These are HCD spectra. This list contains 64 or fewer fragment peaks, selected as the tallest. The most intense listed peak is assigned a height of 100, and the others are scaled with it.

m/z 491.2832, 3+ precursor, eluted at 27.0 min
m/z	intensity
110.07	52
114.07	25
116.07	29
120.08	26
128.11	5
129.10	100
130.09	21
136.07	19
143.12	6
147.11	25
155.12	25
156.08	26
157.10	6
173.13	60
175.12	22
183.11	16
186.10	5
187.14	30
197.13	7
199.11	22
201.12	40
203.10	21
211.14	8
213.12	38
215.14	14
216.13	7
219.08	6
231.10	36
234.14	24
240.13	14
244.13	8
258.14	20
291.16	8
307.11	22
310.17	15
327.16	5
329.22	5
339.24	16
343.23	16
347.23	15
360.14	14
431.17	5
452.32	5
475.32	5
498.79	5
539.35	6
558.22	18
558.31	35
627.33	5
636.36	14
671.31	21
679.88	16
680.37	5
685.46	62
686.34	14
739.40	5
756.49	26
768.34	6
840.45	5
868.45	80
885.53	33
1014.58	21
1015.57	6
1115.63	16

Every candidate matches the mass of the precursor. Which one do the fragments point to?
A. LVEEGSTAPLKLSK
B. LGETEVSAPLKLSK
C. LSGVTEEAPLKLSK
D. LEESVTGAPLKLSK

LSGVTEEAPLKLSK, option C. b and y ions matched to peaks: 8 for A, 8 for B, 15 for C and 8 for D.

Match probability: 99%
Annotated peaks: 129.10 (y(1)-H2O) | 130.09 (y(1)-NH3) | 147.11 (y(1)) | 173.13 (a(2)) | 183.11 (b(2)-H2O) | 201.12 (b(2)) | 216.13 (y(2)-H2O) | 234.14 (y(2)) | 240.13 (b(3)-H2O) | 244.13 (int(SGV)) | 258.14 (b(3)) | 329.22 (y(3)-H2O) | 339.24 (int(PLK)) | 343.23 (y(6)^2+) | 347.23 (y(3)) | 360.14 (int(TEE)) | 431.17 (int(TEEA)) | 452.32 (int(PLKL)) | 475.32 (y(4)) | 498.79 (y(9)-H2O^2+) | 558.31 (y(10)^2+) | 636.36 (y(12)^2+) | 679.88 (y(13)^2+) | 685.46 (y(6)) | 756.49 (y(7)) | 885.53 (y(8)) | 1014.58 (y(9)) | 1115.63 (y(10))